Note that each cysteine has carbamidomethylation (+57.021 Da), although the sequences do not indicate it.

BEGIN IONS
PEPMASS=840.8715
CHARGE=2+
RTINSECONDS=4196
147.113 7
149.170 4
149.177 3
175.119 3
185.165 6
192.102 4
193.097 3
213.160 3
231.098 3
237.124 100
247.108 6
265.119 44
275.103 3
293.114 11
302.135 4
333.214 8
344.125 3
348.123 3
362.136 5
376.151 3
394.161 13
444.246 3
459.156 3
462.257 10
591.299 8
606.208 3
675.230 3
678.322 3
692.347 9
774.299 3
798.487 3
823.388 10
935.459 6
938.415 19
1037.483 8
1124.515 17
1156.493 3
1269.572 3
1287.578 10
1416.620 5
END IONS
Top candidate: TYEYSVDMTEESVK
Probability: 0.99
Mods: none | Molecular formula: C72H109N15O29S | Theoretical neutral mass: 1679.7236 Da | Error: +2.9 ppm | Share of listed intensity explained: 86% | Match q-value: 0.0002 | From protein: Anaerobic ribonucleoside-triphosphate reductase (nrdD, D5RA83) | Residues: 278-291 | Order not shown by the fragments: T1-Y2, S12-V13
Fragment annotation: {"147.113": "y1", "231.098": "internal TE", "237.124": "a2", "247.108": "b2-H2O", "265.119": "b2", "275.103": "internal YE-H2O", "293.114": "internal YE", "302.135": "internal SVD", "333.214": "y3", "344.125": "internal MTE-H2O", "348.123": "internal DMT", "362.136": "internal MTE", "376.151": "b3-H2O", "394.161": "b3", "444.246": "y4-H2O", "462.257": "y4", "591.299": "y5", "692.347": "y6", "823.388": "y7", "938.415": "y8", "1037.483": "y9", "1124.515": "y10", "1269.572": "y11-H2O", "1287.578": "y11", "1416.620": "y12"}

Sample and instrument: The material is from Fusobacterium nucleatum subsp. nucleatum ATCC 23726. Conditions of this sample: strain: ATCC 23726; material: cells; genome: NZ_CP028109.1. Proteins were subjected to digestion with trypsin. Fragment spectra were generated by HCD and measured on Orbitrap Fusion.